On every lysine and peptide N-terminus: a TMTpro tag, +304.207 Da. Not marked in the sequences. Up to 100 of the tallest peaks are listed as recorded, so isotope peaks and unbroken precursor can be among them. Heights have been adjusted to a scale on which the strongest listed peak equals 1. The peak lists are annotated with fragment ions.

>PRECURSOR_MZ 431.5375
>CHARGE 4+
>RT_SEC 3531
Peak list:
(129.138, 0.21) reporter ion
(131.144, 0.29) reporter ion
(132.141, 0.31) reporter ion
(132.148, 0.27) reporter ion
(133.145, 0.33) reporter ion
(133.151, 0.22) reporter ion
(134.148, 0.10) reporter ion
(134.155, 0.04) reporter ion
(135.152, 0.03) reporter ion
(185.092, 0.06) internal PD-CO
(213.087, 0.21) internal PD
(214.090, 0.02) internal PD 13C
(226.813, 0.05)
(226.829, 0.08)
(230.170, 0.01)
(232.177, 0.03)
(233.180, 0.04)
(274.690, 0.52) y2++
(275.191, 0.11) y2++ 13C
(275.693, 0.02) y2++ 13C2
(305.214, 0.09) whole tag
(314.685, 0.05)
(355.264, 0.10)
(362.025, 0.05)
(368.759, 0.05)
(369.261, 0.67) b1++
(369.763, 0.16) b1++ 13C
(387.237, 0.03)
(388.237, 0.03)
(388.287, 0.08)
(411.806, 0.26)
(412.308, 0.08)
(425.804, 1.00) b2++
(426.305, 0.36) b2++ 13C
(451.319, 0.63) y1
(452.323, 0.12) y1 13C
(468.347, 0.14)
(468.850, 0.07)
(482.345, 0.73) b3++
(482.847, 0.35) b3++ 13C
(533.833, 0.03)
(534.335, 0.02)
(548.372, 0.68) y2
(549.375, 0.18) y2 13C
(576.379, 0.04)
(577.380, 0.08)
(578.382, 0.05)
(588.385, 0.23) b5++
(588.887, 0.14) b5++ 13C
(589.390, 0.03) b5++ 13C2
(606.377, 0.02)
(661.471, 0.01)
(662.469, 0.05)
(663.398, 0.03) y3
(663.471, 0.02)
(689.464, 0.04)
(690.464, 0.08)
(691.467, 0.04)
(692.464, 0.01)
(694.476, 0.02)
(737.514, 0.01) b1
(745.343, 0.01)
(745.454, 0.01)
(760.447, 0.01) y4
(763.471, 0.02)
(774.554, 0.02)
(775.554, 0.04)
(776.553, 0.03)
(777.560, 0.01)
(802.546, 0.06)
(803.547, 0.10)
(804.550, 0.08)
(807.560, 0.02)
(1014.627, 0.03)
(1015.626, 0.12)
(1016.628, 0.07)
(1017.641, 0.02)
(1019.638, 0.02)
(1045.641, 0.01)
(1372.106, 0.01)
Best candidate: KILPDPK
Certainty: confident, 99%
Modified residues: only the fixed ones | Formula: C62[13C]21H142N12[15N]6O19 | Monoisotopic mass: 1722.1225 Da | Mass error: -0.9 ppm | Share of listed intensity explained: 78% | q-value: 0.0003 | Measured neutral mass: 1722.121 Da | Order not fixed by the main ion series: none

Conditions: Digestion of the proteins employed trypsin. What were the spectra measured on? Orbitrap Fusion Lumos.